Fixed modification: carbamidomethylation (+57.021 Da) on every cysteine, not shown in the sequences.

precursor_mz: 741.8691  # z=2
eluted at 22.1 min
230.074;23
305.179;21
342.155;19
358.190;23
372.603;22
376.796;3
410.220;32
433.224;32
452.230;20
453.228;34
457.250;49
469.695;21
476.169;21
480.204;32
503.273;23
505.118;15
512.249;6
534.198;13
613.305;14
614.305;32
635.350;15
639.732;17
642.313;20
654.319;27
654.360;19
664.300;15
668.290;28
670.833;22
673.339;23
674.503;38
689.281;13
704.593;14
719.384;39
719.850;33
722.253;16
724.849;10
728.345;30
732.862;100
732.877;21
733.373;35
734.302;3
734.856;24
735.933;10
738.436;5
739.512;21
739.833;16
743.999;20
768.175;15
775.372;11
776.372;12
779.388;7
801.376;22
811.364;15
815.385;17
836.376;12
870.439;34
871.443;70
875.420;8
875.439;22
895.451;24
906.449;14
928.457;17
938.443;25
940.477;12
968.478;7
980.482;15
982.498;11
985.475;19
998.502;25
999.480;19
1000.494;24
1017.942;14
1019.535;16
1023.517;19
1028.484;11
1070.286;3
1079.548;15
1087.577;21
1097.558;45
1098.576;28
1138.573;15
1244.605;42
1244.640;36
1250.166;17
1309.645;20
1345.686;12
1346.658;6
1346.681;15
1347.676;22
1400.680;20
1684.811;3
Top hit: HTFVQSESHLAAR
Confidence in the match: 99%
Mods: none; Mass error: -9.4 ppm; Backbone bonds with an ion: 6 of 12; Precursor neutral mass: 1481.724 Da; Specificity: one end was not made by the enzyme
Assignments:
1097.56	y10
1244.64	y11
733.37	p-NH3²⁺
870.44	y8
614.31	y11-NH3²⁺
998.50	y9
358.19	a3
673.34	y12²⁺
1347.68	y12 iso2
732.88	p-H2O²⁺
342.16	b6-NH3²⁺
654.36	y6
980.48	y9-H2O
1346.68	y12 iso1
1079.55	y10-H2O
811.36	b7-H2O
613.31	b5
1345.69	y12

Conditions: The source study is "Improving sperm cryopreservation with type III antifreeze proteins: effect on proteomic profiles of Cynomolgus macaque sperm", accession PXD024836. The sample: organism: Macaca fascicularis; material: sperm. enzyme=trypsin. Measured on timsTOF Pro.